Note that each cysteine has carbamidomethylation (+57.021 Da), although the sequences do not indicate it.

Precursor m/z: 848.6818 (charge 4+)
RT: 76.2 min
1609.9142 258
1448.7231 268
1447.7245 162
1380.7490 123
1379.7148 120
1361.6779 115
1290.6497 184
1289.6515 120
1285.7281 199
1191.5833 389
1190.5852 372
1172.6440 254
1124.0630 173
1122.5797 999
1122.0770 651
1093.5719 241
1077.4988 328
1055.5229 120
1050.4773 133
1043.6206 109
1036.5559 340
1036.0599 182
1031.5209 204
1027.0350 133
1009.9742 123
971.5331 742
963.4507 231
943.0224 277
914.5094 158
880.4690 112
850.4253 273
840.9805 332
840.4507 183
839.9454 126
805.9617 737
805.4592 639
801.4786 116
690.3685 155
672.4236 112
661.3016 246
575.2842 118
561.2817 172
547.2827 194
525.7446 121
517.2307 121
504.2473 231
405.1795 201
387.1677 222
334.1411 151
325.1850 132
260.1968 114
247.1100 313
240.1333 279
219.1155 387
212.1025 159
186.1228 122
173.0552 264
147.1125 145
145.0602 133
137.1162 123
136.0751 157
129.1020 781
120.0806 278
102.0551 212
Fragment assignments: 147.1125 y1 +K, 260.1968 y2 +L, 672.4236 y6, 801.4786 y7 +E, 1043.6206 y9 +NK, 1172.6440 y10 +E, 1285.7281 y11 +L, 1609.9142 y14 +PNI, 805.4592 y14 2+, 840.9805 y15 2+ +A, 914.5094 y16 2+ +F, 943.0224 y17 2+ +G, 971.5331 y18 2+ +G, 1036.0599 y19 2+ +E, 1093.5719 y20 2+ +D, 1122.0770 y21 2+ +G, 173.0552 b1 +(carb)-E, 1050.4773 b9, 525.7446 b9 2+, 575.2842 b10 2+ +V, 661.3016 b12 2+ +GD, 129.1020 y1-H2O, 1027.0350 y19-H2O 2+, 517.2307 b9-NH3 2+, 145.0602 a1, 325.1850 internal PNI, 102.0551 imm(E), 120.0806 imm(F), 136.0751 imm(Y), 805.9617 y14 2+ iso1, 1036.5559 y19 2+ iso1, 1122.5797 y21 2+ iso1
Proposed peptide: (carb)-EKYGKDATNVGDEGGFAPNILENKEGLELLK
Conf.: 0.98
Close rivals: none
Molecular formula: C148H235N39O52
Calculated mass: 3390.6943 Da
Intensity explained: 59%
Backbone bonds with an ion: 17 of 30
Protein: Alpha-enolase (ENO1, P06733)
Taxon: Homo sapiens
Observed mass: 3390.698 Da

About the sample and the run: The sample analysed here came from Homo sapiens. Sample conditions: extract: whole proteome; method: triplex SILAC (light/medium/heavy), basic reversed-phase fractionation, Q Exactive; silac mix: light lenalidomide 1 uM, medium lenalidomide 10 uM, heavy DMSO; fraction: 06. Enzyme used for proteolysis: trypsin. The peptide ions were fragmented by HCD.